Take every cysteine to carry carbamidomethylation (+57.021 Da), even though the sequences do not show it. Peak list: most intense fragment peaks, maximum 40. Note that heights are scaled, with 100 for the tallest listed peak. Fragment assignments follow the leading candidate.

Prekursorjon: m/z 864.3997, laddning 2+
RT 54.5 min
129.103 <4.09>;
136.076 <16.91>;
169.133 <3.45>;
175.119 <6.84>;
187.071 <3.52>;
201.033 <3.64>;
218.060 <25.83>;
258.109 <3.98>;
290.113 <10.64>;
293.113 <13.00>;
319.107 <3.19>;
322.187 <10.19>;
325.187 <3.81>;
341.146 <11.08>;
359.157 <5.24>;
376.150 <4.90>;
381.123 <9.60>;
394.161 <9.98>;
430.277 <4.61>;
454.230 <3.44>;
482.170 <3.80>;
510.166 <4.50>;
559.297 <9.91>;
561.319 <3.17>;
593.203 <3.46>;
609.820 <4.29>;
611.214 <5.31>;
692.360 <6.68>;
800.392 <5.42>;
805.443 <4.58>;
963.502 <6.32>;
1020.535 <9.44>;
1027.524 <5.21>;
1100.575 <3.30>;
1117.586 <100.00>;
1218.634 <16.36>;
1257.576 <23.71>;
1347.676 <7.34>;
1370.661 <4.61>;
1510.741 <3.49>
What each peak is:
175.119 → y1
430.277 → y4
561.319 → y5
692.360 → y6
805.443 → y7
1020.535 → y10
1117.586 → y11
559.297 → y11++
1218.634 → y12
609.820 → y12++
1347.676 → y13
1510.741 → y14
218.060 → b2
381.123 → b3
510.166 → b4
611.214 → b5
593.203 → b5-H2O
482.170 → a4
293.113 → int. YE
376.150 → int. YET-H2O
394.161 → int. YET
136.076 → Y immonium
Rank 1: GCYETPGGTIMMAALR (99%)
PTMs: only the fixed ones | Chemical formula: C72H118N20O23S3 | Mass error: +0.4 ppm | Bonds covered: 10 of 15 | Protein match: Argininosuccinate synthase (argG, Q7MYD8) | Protein's organism: Photorhabdus laumondii | Residues whose order the peaks leave open: G1-C2, G7-T9, A13-L15

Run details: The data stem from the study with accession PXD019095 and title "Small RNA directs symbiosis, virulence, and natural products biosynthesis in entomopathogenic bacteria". Sample origin: Photorhabdus laumondii. Digestion enzyme: trypsin. The mass spectrometer used for acquisition was Q Exactive.